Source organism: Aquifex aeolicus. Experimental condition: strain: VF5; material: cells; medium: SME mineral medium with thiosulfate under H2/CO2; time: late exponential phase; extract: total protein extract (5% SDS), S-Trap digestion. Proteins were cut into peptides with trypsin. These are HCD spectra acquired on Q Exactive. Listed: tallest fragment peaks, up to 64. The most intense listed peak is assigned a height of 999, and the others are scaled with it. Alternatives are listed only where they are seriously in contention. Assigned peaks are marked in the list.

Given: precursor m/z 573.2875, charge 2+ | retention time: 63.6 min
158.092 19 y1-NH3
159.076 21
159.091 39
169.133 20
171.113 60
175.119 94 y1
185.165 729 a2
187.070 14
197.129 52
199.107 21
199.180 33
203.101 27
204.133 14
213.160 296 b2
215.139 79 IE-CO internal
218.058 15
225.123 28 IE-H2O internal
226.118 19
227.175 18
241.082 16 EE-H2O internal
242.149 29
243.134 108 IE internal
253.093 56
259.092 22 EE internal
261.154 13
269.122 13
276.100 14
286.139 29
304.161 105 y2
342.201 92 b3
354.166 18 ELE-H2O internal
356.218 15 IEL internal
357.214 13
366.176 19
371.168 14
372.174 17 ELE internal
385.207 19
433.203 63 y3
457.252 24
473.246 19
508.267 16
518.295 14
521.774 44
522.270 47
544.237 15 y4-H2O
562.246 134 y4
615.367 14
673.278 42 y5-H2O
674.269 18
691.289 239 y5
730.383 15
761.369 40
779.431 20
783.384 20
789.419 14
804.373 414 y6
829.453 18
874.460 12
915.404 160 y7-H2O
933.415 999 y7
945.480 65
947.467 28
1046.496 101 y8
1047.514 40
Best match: VIELEEEER (0.99)
PTMs: none
Monoisotopic mass: 1144.5612 Da
Precursor mass error: -0.6 ppm
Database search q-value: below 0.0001
Species: Aquifex aeolicus
Precursor neutral mass: 1144.560 Da
Residues the ladder does not order: none